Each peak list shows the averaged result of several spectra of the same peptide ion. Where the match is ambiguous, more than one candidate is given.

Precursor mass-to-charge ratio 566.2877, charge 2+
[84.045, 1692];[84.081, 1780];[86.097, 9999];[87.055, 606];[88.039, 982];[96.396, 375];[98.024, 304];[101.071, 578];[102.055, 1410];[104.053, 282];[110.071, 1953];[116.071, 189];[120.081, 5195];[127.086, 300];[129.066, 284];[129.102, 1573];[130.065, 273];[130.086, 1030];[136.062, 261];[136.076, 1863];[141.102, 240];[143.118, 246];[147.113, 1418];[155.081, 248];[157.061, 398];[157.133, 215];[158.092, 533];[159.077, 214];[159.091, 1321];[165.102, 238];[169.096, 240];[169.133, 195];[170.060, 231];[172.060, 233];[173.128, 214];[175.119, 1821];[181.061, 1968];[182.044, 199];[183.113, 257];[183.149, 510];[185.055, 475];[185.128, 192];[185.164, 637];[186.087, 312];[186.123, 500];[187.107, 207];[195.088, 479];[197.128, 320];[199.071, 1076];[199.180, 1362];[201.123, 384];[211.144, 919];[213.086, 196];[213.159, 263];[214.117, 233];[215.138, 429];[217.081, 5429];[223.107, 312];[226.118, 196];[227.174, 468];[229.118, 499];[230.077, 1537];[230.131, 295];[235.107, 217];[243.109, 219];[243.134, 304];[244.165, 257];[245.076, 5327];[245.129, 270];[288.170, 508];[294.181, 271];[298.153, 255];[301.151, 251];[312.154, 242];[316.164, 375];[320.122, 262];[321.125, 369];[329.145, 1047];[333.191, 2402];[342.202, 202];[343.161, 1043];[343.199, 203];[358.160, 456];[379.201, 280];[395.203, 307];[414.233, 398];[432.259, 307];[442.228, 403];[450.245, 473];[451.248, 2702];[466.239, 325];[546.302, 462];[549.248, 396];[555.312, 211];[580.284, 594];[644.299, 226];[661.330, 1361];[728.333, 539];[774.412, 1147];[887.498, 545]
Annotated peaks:
mz,ion
84.045,imm E-H2O
84.081,imm K-NH3
86.097,imm L/I
87.055,imm N
88.039,a1
102.055,imm E
129.102,y1-H2O
130.086,y1-NH3
147.113,y1
159.091,imm W
217.081,a2
245.076,b2
316.164,y2-NH3
329.145,int(DNV)
333.191,y2
342.202,int(LID)
343.161,int(IDN)
358.160,b3
379.201,y6-NH3^2
432.259,y3
442.228,int(IDNV)
546.302,y4
644.299,y5-NH3
661.330,y5
774.412,y6
887.498,y7
Peptide candidates:
- DELIDNVWK - 0.99
Molecular formula: C51H78N12O17 | Calculated monoisotopic mass: 1130.5608 Da | Cleavages seen: 7 of 8 | Taxon: Escherichia coli

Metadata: Sample from Escherichia coli. The technique used to fragment the peptides was HCD.